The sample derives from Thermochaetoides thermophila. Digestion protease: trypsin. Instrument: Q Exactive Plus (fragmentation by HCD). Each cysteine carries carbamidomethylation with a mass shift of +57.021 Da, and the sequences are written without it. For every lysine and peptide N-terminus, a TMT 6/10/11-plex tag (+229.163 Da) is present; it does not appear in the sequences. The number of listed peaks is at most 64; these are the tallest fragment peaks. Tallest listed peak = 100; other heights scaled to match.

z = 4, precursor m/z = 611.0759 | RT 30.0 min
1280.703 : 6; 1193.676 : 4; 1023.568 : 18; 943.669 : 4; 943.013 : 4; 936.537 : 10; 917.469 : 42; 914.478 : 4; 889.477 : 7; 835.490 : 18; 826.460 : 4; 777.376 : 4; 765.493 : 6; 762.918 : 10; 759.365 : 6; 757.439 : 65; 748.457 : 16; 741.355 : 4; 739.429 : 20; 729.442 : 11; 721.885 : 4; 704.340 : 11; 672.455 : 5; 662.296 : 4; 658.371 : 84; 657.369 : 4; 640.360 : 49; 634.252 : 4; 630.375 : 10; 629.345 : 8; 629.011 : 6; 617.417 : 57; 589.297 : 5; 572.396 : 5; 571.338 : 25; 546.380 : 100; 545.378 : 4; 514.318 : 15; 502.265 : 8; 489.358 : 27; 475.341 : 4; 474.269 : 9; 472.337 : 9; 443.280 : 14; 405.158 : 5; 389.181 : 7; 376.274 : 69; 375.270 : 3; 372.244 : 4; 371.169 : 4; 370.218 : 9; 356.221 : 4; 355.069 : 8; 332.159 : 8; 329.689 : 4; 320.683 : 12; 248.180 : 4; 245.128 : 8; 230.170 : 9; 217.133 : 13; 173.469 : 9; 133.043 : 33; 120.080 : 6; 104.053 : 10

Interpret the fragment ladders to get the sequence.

The precursor ion at m/z 611.0759 carries charge 4+, so its neutral mass is 2440.274 Da.

y fragments, read from the C-terminus, starting with one water and one proton (19.018):
y1 376.274: +357.256 = K(+229.16)
y2 489.358: +113.084 = L/I
y3 546.380: +57.022 = G
y4 617.417: +71.037 = A
y5 748.457: +131.040 = M
y6 835.490: +87.033 = S
y7 936.537: +101.047 = T
y8 1023.568: +87.031 = S
y10 1193.676: +170.108 = perhaps A + V, or G + L/I (order unknown)
y11 1280.703: +87.027 = S
Difference between MH+ and the last y ion: 1160.58 = a stretch of undetermined residues

b ladder from the N-terminus, baseline proton = 1.007:
b2 372.244: +371.237 = a gap consistent with A + A, after taking off the terminal +229.16
b3 443.280: +71.036 = A
b4 514.318: +71.038 = A
b5 571.338: +57.020 = G
b6 658.371: +87.033 = S
b7 757.439: +99.068 = V
b8 917.469: +160.030 = C(+57.02)

b 917.469 plus y 1280.703 differs from the neutral mass plus two protons by 244.12 = perhaps F + P, or L/I + M (order unknown)

Together the steps give [371.237 Da]AAGSVC[244.12 Da]S[170.108 Da]STSMAGLK, with each open stretch written as its mass. Any L could be I.

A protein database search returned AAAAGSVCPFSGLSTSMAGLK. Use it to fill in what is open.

371.237 Da is (+229.16)-AA, whose residues add up to 371.237.
244.12 Da is PF, whose residues add up to 244.121.
170.108 Da is GL, whose residues add up to 170.106.
Calculated mass 2440.286 Da; observed 2440.274 Da.

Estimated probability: 0.99
Peak assignments: 104.053: M immonium | 120.080: F immonium | 133.043: C(cam) immonium | 217.133: int PF-CO | 230.170: whole tag | 245.128: int PF | 332.159: int PFS | 372.244: b(2) | 376.274: y(1) | 389.181: int PFSG | 405.158: int CPF | 443.280: b(3) | 472.337: y(2)-NH3 | 489.358: y(2) | 502.265: int PFSGL | 514.318: b(4) | 546.380: y(3) | 571.338: b(5) | 589.297: int PFSGLS | 617.417: y(4) | 630.375: a(6) | 640.360: b(6)-H2O | 658.371: b(6) | 729.442: a(7) | 739.429: b(7)-H2O | 748.457: y(5) | 757.439: b(7) | 762.918: y(13)^2 | 835.490: y(6) | 889.477: a(8) | 917.469: b(8) | 936.537: y(7) | 1023.568: y(8) | 1193.676: y(10) | 1280.703: y(11)